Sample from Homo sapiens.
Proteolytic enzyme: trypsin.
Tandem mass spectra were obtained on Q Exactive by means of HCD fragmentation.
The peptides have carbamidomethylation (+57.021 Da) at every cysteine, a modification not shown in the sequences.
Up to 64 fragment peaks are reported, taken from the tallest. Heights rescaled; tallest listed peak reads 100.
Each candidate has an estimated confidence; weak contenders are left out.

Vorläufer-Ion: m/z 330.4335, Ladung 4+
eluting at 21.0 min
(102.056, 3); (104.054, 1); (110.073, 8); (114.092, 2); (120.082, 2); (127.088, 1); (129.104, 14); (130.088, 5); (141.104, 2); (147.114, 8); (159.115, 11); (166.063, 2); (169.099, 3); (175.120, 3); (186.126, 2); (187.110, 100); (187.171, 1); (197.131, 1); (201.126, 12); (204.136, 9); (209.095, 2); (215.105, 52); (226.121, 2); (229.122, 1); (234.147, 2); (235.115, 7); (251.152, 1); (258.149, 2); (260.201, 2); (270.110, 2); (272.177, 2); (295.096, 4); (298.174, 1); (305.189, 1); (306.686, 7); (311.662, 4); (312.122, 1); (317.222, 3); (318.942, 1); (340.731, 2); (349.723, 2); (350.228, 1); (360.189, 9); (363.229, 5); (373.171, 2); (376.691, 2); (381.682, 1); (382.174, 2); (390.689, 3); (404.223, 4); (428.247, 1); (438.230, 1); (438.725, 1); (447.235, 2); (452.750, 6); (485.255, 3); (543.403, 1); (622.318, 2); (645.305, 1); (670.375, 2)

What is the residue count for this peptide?
Number of residues: 11.

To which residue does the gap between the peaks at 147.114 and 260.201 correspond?
The spacing of 113.087 matches leucine or isoleucine (L/I), whose residue mass is 113.084.

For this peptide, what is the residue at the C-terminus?
Lysine, K.

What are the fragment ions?
y1 at 147.114; y2 at 260.201; y5 at 670.375; y6^2 at 404.223; y7^2 at 452.750; b2 at 187.110; y1-18 at 129.104; y1-17 at 130.088; b2-18 at 169.099; a2 at 159.115; int(DL-28) at 201.126; int(VD) at 215.105; int(DL) at 229.122; int(HL) at 251.152; Imm-H at 110.073

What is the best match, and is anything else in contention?
SVDLPHCHLIK
Reliability: 99%

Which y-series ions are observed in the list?
y1, y2, y5, y6 and y7.

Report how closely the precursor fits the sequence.
Referenced to the computed m/z of 330.4289, the error is +14.0 ppm.